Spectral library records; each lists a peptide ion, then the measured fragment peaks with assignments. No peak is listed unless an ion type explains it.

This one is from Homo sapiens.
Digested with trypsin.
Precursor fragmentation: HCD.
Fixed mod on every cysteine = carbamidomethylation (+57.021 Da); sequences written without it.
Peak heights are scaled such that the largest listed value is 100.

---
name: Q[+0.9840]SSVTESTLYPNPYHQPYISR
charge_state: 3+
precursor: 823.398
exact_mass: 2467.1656
msms:
  - [1534.742, 14, "y12"]
  - [1371.683, 84, "y11"]
  - [1354.645, 2, "y11-NH3"]
  - [1274.637, 11, "y10"]
  - [1160.586, 37, "y9"]
  - [1126.562, 5, "y19++"]
  - [1083.035, 8, "y18++"]
  - [1033.504, 58, "y17++"]
  - [1024.495, 2, "y17-H2O++"]
  - [982.978, 23, "y16++"]
  - [974.473, 10, "y16-NH3++"]
  - [973.967, 5, "y16-H2O++"]
  - [918.459, 46, "y15++"]
  - [909.948, 3, "y15-NH3++"]
  - [900.472, 23, "y7"]
  - [874.941, 19, "y14++"]
  - [767.876, 54, "y12++"]
  - [763.411, 20, "y6"]
  - [759.363, 3, "y12-NH3++"]
  - [737.336, 3, "int PNPYHQ"]
  - [702.296, 2, "b7-H2O"]
  - [686.345, 100, "y11++"]
  - [637.820, 10, "y10++"]
  - [635.351, 42, "y5"]
  - [629.305, 9, "y10-NH3++"]
  - [615.262, 3, "b6-H2O"]
  - [580.797, 30, "y9++"]
  - [504.230, 3, "b5"]
  - [486.220, 24, "b5-H2O"]
  - [472.217, 2, "int YPNP"]
  - [450.739, 4, "y7++"]
  - [403.184, 3, "b4"]
  - [385.172, 21, "b4-H2O"]
  - [375.189, 3, "a4"]
  - [318.130, 7, "int TES"]
  - [304.114, 19, "b3"]
  - [302.171, 8, "int STL"]
  - [300.119, 8, "int TES-H2O"]
  - [286.104, 50, "b3-H2O"]
  - [284.161, 13, "int STL-H2O"]
  - [262.151, 9, "y2"]
  - [261.124, 3, "int YP"]
  - [233.129, 2, "int YP-CO"]
  - [231.098, 12, "int TE"]
  - [217.082, 12, "b2"]
  - [215.139, 6, "int TL"]
  - [213.087, 4, "int TE-H2O"]
  - [212.103, 17, "int PN"]
  - [203.103, 5, "int TE-CO"]
  - [201.124, 8, "int VT"]
  - [199.072, 15, "b2-H2O"]
  - [197.129, 3, "int TL-H2O"]
  - [189.087, 12, "a2"]
  - [187.108, 9, "int SV"]
  - [175.119, 6, "y1"]
  - [159.113, 11, "int SV-CO"]
  - [136.076, 12, "imm Y"]
  - [110.072, 3, "imm H"]
  - [102.055, 7, "a1"]
Probability: 0.99

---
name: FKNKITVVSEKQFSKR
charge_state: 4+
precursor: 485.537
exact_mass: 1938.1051
msms:
  - [1108.622, 11, "y9"]
  - [1009.552, 37, "y8"]
  - [922.523, 4, "y7"]
  - [793.472, 29, "y6"]
  - [711.413, 12, "y12++"]
  - [665.378, 56, "y5"]
  - [654.870, 34, "y11++"]
  - [648.354, 16, "y5-NH3"]
  - [647.363, 6, "y5-H2O"]
  - [613.384, 6, "b5-H2O"]
  - [604.349, 21, "y10++"]
  - [554.812, 62, "y9++"]
  - [546.305, 11, "b14+++"]
  - [545.805, 6, "y9-H2O++"]
  - [537.319, 73, "y4"]
  - [518.312, 11, "b4"]
  - [505.278, 76, "y8++"]
  - [496.765, 3, "y8-NH3++"]
  - [481.284, 4, "prec-NH3++++"]
  - [461.760, 11, "y7++"]
  - [407.251, 6, "b7-H2O++"]
  - [397.241, 22, "y6++"]
  - [390.254, 27, "y3"]
  - [371.244, 4, "int KNK"]
  - [356.232, 16, "int NKI"]
  - [333.193, 4, "y5++"]
  - [324.682, 10, "y5-NH3++"]
  - [324.188, 15, "y5-H2O++"]
  - [316.202, 10, "b5++"]
  - [307.196, 12, "b5-H2O++"]
  - [303.216, 4, "y2"]
  - [276.174, 20, "b2"]
  - [258.146, 5, "int EK"]
  - [243.147, 24, "int KN"]
  - [240.136, 21, "int EK-H2O"]
  - [217.083, 4, "int SE"]
  - [201.124, 23, "int TV"]
  - [199.145, 4, "int VV"]
  - [199.072, 2, "int SE-H2O"]
  - [187.109, 4, "int VS"]
  - [183.114, 4, "int TV-H2O"]
  - [175.120, 53, "y1"]
  - [173.130, 41, "int TV-CO"]
  - [171.151, 24, "int VV-CO"]
  - [159.114, 3, "int VS-CO"]
  - [120.082, 100, "imm F"]
Probability: 0.99

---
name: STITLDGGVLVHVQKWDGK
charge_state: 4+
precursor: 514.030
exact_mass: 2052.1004
msms:
  - [1209.670, 4, "y10"]
  - [1096.596, 8, "y9"]
  - [997.523, 26, "y8"]
  - [979.507, 4, "y8-H2O"]
  - [876.469, 3, "y16++"]
  - [860.462, 19, "y7"]
  - [842.450, 4, "y7-H2O"]
  - [769.407, 16, "y14++"]
  - [761.398, 16, "y6"]
  - [760.909, 6, "y14-H2O++ isotope"]
  - [760.411, 5, "y14-H2O++"]
  - [744.369, 10, "y6-NH3"]
  - [743.382, 5, "y6-H2O"]
  - [711.895, 13, "y13++"]
  - [683.386, 6, "y12++"]
  - [655.378, 5, "y11++ isotope"]
  - [654.872, 3, "y11++"]
  - [633.337, 12, "y5"]
  - [605.340, 22, "y10++"]
  - [548.797, 14, "y9++"]
  - [505.241, 16, "y4"]
  - [499.265, 30, "y8++"]
  - [498.287, 3, "b5-H2O"]
  - [493.288, 4, "int HVQK"]
  - [490.260, 6, "y8-H2O++"]
  - [449.288, 5, "int VLVH"]
  - [403.219, 8, "b4"]
  - [385.208, 13, "b4-H2O"]
  - [350.219, 11, "int LVH"]
  - [336.202, 4, "int VHV"]
  - [330.166, 3, "int TLD"]
  - [329.146, 14, "int DGGV"]
  - [327.203, 5, "int GGVL"]
  - [319.162, 14, "y3"]
  - [302.171, 3, "b3"]
  - [301.150, 11, "y3-H2O"]
  - [284.161, 17, "b3-H2O"]
  - [237.136, 19, "int VH"]
  - [230.078, 13, "int DGG"]
  - [229.119, 5, "int LD"]
  - [228.134, 4, "int VQ"]
  - [215.139, 31, "int TI"]
  - [214.119, 10, "int GGV"]
  - [213.159, 4, "int VL"]
  - [209.141, 10, "int VH-CO"]
  - [204.135, 44, "y2"]
  - [201.125, 5, "int LD-CO"]
  - [197.129, 15, "int TI-H2O"]
  - [189.087, 29, "b2"]
  - [187.144, 100, "int TI-CO"]
  - [187.108, 3, "y2-NH3"]
  - [186.124, 9, "y2-H2O"]
  - [185.165, 12, "int VL-CO"]
  - [173.056, 5, "int DG"]
  - [171.077, 10, "b2-H2O"]
  - [161.092, 28, "a2"]
  - [159.092, 6, "imm W"]
  - [147.113, 9, "y1"]
  - [145.061, 4, "int DG-CO"]
  - [130.087, 8, "y1-NH3"]
  - [129.103, 40, "y1-H2O"]
  - [110.072, 27, "imm H"]
  - [101.072, 9, "imm Q"]
Probability: 0.99